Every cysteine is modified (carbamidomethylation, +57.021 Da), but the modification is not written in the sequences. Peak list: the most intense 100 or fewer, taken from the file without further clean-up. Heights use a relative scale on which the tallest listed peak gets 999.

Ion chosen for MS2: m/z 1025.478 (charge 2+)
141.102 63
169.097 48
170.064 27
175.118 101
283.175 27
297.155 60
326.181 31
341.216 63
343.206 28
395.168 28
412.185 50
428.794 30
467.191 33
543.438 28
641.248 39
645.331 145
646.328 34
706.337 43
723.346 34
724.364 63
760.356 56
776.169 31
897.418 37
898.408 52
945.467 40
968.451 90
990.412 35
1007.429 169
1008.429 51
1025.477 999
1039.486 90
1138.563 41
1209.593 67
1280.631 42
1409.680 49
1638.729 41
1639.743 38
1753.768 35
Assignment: PAQDGGDEAAVAAHDAGSSPAR
ID confidence: very high, 99%
Modifications: none; Molecular formula: C82H128N28O34; Theoretical neutral mass: 2048.9148 Da; Cleavages seen: 14 of 21; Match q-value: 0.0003; From protein: PF6 protein (CHLRE_10g434400v5, Q9ATK5); Residues: 2193-2214; Cleavage: one end was not made by the enzyme
Ions assigned:
m/z 141.10: a2
m/z 169.10: b2
m/z 175.12: y1
m/z 297.16: b3
m/z 326.18: y3-NH3
m/z 343.21: y3
m/z 395.17: int(AAHD)
m/z 412.19: b4
m/z 641.25: b7
m/z 645.33: y7
m/z 646.33: y7 M+1
m/z 760.36: y8
m/z 897.42: y9
m/z 968.45: y10
m/z 1039.49: y11
m/z 1138.56: y12
m/z 1209.59: y13
m/z 1280.63: y14
m/z 1409.68: y15
m/z 1638.73: y18
m/z 1639.74: y18 M+1
m/z 1753.77: y19

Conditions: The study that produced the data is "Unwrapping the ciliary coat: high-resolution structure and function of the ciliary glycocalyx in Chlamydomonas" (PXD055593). Sample from Chlamydomonas reinhardtii. Recorded for this sample: strain: M32; genotype: wild type; material: isolated cilia. Proteins were digested with trypsin. Run on Q Exactive HF, fragmented with HCD.